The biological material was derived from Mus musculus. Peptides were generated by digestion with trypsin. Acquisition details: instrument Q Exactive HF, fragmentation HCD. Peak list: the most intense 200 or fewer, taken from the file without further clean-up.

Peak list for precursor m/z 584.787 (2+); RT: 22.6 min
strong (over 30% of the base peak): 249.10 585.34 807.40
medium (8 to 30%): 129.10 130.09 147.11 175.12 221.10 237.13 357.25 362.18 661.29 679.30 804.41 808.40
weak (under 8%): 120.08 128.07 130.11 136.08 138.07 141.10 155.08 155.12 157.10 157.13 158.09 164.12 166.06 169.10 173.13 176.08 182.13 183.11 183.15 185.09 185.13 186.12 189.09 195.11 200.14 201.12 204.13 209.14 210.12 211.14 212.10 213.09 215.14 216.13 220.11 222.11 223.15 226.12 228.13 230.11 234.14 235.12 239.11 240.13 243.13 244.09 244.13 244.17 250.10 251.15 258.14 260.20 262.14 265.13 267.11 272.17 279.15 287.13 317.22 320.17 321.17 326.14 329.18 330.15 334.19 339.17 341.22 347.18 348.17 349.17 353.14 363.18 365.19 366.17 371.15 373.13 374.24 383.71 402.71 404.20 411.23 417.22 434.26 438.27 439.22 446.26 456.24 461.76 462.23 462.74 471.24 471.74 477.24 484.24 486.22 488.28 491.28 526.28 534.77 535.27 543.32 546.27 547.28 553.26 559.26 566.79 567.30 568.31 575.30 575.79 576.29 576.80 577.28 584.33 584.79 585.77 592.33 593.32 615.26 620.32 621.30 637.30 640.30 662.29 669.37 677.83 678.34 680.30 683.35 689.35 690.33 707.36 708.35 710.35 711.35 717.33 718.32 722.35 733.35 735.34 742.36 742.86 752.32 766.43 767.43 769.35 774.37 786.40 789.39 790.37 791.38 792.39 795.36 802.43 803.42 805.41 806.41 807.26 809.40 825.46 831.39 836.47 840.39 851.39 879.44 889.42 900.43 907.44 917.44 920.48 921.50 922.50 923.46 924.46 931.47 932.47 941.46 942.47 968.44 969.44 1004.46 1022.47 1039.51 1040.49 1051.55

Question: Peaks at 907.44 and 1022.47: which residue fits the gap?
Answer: The step is 115.03; aspartate (D) has residue mass 115.03 and matches it.

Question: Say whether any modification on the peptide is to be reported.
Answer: Yes, the peptide bears cyclisation to pyroglutamate on the N-terminus.

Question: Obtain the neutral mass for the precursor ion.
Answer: In daltons, 1167.559, from (m/z − 1.00728) × 2.

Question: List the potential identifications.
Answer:
  [Gln->pyro-Glu]-QHIPYREDK, 0.99

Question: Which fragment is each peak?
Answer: 249.10 = b2+, 807.40 = y6+, 221.10 = a2+, 129.10 = y1-H2O+, 808.40 = y6+ M+1, 147.11 = y1+, 362.18 = b3+, 661.29 = internal PYRED, 130.09 = y1-NH3+, 250.10 = b2+ M+1, 790.37 = y6-NH3+, 920.48 = y7+, 136.08 = immonium Y, 334.19 = a3+, 584.79 = precursor++, 789.39 = y6-H2O+, 251.15 = internal HI, 809.40 = y6+ M+2, 320.17 = internal YR, 1022.47 = b8+, 710.35 = y5+, 547.28 = y4+, 662.29 = internal PYRED M+1, 223.15 = internal HI-CO, 404.20 = y6++, 183.15 = internal IP-CO, 417.22 = internal PYR, 363.18 = b3+ M+1, 262.14 = y2+, 546.27 = internal PYRE, 211.14 = internal IP, 879.44 = a7+, 791.38 = y6-NH3+ M+1, 130.11 = y1-H2O+ M+1, 907.44 = b7+, 1004.46 = b8-H2O+, 244.13 = y2-H2O+, 222.11 = a2+ M+1, 711.35 = y5+ M+1, 889.42 = b7-H2O+
Probably co-isolated: QVHPDTGISSK/2 at m/z 584.80, with 228.13 = b2+, 234.14 = y2+, 321.17 = y3+, 365.19 = b3+, 434.26 = y4+, 491.28 = y5+, 592.33 = y6+, 707.36 = y7+, 735.34 = b7+, 804.41 = y8+, 941.46 = y9+